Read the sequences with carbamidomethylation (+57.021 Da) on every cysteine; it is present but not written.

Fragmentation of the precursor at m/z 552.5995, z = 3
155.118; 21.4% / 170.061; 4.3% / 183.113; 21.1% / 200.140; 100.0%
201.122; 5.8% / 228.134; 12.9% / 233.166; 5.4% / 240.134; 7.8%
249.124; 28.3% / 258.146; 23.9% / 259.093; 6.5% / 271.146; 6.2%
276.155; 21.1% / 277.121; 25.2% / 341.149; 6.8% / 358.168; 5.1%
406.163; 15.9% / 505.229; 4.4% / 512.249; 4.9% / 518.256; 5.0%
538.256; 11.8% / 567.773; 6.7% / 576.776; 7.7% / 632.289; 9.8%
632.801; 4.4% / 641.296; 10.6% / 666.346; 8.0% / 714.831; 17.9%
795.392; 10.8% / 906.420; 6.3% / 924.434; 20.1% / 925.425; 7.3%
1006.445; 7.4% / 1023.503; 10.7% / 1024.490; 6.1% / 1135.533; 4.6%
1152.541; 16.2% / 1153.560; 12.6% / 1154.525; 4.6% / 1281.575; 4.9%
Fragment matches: 276.155 is y2 +EK | 538.256 is y4 +FD | 666.346 is y5 +K | 795.392 is y6 +E | 924.434 is y7 +E | 1023.503 is y8 +V | 512.249 is y8(2+) | 1152.541 is y9 +E | 576.776 is y9(2+) | 1281.575 is y10 +E | 641.296 is y10(2+) | 714.831 is y11(2+) +F | 228.134 is b2 +NI | 258.146 is y2-H2O | 906.420 is y7-H2O | 567.773 is y9-H2O(2+) | 632.289 is y10-H2O(2+) | 200.140 is a2 | 249.124 is FE-CO internal | 259.093 is EE internal | 277.121 is FE internal | 406.163 is FEE internal | 505.229 is FEEV internal
Top candidate: NIFEEVEEKFDEK
Assignment confidence: near certain, 99%
Modified residues: none | Precursor error: +2.4 ppm | Cleavages seen: 9 of 12

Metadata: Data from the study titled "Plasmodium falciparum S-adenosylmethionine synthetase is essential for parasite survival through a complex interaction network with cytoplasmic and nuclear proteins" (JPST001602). The sample: organism: Plasmodium falciparum; strain: NF54; extract: streptavidin pull-down of biotinylated proteins; method: nanoLC-MS/MS Orbitrap Exploris 480 DDA positive mode. The peptides result from digestion with trypsin. Fragmentation was done with HCD.